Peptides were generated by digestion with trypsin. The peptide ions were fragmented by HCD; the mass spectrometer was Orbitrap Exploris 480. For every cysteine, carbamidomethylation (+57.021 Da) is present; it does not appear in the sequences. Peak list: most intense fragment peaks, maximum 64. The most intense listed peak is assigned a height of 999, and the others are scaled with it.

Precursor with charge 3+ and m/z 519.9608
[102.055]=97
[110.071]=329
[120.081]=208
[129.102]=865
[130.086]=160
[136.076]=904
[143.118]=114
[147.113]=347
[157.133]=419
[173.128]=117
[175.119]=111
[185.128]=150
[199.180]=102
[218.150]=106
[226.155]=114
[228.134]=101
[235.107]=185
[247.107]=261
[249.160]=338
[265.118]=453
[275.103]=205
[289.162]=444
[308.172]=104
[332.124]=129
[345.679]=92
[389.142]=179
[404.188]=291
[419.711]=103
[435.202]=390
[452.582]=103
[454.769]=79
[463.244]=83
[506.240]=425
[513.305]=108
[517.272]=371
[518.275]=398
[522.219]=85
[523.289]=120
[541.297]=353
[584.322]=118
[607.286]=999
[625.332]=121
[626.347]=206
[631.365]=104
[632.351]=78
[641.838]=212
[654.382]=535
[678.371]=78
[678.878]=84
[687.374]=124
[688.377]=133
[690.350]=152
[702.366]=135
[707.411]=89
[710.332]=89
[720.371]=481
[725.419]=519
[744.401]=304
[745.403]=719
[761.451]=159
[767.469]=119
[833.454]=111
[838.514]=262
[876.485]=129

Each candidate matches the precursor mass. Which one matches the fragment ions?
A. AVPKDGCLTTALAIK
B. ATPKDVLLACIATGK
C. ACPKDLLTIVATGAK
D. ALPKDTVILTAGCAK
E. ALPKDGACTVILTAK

D, sequence ALPKDTVILTAGCAK. How many b and y ions match? 1 for A, 5 for B, 2 for C, 11 for D and 4 for E.

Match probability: 0.99
Assigned peaks: y6 at 607.286; y1-H2O at 129.102; int. PKDTVI at 654.382; b7 at 725.419; y7 at 720.371; y5 at 506.240; a2 at 157.133; y4 at 435.202; int. PKDTV at 541.297; y1 at 147.113; b6 at 626.347; y1-NH3 at 130.086; b2 at 185.128; y7-H2O at 702.366; y13 2+ at 687.374; y8 at 833.454; y2 at 218.150; b7-H2O at 707.411; y13-H2O 2+ isotope at 678.878; y13-H2O 2+ at 678.371